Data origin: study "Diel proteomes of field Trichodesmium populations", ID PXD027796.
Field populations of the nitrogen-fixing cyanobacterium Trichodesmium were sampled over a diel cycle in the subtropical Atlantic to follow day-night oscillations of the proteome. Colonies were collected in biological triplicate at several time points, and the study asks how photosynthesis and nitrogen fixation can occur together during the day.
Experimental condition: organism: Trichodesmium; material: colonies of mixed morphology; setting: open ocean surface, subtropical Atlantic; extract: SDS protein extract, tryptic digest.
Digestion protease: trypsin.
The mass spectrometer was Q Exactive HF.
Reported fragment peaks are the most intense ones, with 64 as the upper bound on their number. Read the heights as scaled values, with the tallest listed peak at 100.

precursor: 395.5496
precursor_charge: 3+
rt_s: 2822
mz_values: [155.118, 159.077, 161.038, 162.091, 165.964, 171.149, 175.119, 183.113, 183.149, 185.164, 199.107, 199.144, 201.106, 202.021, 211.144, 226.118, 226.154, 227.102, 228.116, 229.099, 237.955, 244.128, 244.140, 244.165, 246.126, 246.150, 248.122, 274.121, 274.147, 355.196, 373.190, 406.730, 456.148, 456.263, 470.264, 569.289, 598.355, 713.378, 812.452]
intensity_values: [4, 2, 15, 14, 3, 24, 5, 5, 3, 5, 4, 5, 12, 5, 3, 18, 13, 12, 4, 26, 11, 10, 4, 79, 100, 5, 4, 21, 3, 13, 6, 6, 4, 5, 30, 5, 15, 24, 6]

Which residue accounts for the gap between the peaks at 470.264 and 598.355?
Observed 128.091, residue mass 128.095, matched to lysine (K).

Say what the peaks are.
171.149 [int. VV-CO]; 199.107 [int. PE-CO]; 199.144 [int. VV]; 226.154 [y2-H2O+]; 227.102 [int. PE]; 244.128 [int. DK]; 244.165 [y2+]; 246.126 [a2+]; 274.121 [b2+]; 355.196 [y3-H2O+]; 373.190 [b3+]; 406.730 [y7++]; 456.263 [y8++]; 470.264 [y4+]; 598.355 [y5+]; 713.378 [y6+]; 812.452 [y7+]

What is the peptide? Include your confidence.
- C(cam)IVVDKPEPK [99%]

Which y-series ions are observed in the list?
y2, y4, y5, y6, y7 and y8.

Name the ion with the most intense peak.
m/z 246.126 = a2+; the first 2 residues (CI), charge 1+, minus CO.

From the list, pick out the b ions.
b2 and b3.

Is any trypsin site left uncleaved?
None were missed.